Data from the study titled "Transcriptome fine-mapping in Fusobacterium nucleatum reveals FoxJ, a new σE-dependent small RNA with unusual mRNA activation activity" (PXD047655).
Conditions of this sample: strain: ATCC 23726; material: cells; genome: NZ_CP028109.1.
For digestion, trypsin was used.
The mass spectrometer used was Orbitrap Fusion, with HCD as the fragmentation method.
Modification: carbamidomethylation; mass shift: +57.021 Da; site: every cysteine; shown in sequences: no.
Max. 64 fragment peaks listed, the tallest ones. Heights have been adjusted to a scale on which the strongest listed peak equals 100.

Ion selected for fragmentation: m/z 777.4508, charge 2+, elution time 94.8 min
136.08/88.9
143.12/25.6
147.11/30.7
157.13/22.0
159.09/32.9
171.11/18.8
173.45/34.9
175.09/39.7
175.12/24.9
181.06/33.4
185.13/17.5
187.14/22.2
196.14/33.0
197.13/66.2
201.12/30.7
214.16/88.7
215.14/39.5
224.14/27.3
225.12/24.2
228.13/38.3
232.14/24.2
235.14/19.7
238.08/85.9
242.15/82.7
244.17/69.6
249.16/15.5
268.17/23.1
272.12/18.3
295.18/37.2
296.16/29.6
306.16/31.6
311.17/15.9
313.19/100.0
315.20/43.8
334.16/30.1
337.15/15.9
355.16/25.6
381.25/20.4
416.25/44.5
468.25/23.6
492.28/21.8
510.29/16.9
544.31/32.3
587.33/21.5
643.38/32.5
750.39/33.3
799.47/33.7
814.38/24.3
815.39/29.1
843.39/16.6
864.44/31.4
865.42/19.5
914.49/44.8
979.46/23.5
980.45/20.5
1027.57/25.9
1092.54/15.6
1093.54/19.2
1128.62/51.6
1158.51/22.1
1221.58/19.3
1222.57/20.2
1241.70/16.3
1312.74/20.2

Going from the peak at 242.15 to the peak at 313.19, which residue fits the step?
A gap of 71.04 fits alanine (A), residue mass 71.04.

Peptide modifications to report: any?
No, there is none to report.

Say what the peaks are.
y1 +K 147.11
y2 +P 244.17
y3 +A 315.20
y4 +T 416.25
y5 +Q 544.31
y6 +V 643.38
y8 +GV 799.47
y9 +D 914.49
y10 +L 1027.57
y11 +T 1128.62
y12 +I 1241.70
y13 +A 1312.74
b2 +QL 242.15
b3 +A 313.19
b2-H2O 224.14
b2-NH3 225.12
b3-H2O 295.18
b3-NH3 296.16
b5-NH3 510.29
a2 214.16
LA-CO internal 157.13
LA internal 185.13
IT-CO internal 187.14
IT-H2O internal 197.13
IT internal 215.14
VQ internal 228.13
DGV internal 272.12

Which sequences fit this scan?
* QLAITLDGVVQTAPK	99%

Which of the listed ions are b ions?
b2 and b3.

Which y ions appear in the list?
y1, y2, y3, y4, y5, y6, y8, y9, y10, y11, y12 and y13.

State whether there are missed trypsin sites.
Missed sites: 0.

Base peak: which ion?
m/z 313.19 is due to b3, that is, the first 3 residues (QLA), charge 1+.